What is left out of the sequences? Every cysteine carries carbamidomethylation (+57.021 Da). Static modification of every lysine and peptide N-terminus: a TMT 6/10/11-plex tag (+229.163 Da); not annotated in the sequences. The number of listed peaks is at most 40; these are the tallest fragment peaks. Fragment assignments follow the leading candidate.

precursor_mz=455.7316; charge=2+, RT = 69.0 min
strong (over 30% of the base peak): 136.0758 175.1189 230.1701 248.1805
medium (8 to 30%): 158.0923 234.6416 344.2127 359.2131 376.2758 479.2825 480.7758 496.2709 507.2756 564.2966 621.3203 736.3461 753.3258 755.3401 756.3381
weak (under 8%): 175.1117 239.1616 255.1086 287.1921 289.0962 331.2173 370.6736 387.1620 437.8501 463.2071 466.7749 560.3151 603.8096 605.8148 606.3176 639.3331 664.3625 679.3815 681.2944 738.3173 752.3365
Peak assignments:
175.12 → y1
287.19 → b1
344.21 → b2
507.28 → b3
564.30 → b4
621.32 → b5
736.35 → b6
158.09 → y1-NH3
387.16 → y4-NH3
479.28 → a3
136.08 → imm(Y)
230.17 → whole tag
Best hit: GGYGGDR 98%
PTMs: only the fixed ones
Elemental formula: C35[13C]4H60N11[15N]O13
Calculated monoisotopic mass: 909.4507 Da
Bonds covered: 6 of 6
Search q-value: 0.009
Measured neutral mass: 909.449 Da
Residues whose order the peaks leave open: none

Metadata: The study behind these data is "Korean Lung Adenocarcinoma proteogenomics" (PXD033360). Origin (species): Homo sapiens. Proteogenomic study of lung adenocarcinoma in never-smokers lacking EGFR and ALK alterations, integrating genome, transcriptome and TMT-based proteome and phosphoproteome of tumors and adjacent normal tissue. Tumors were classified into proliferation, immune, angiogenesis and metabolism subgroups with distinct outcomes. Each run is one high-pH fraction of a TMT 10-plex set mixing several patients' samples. The sample: material: lung tissue; clinical group: never-smoker lung adenocarcinoma without EGFR or ALK alteration; extract: tryptic peptides, high-pH reversed-phase fraction, global proteome; fraction: 18. Peptides were generated by digestion with trypsin. Fragmentation: HCD; instrument: Q Exactive.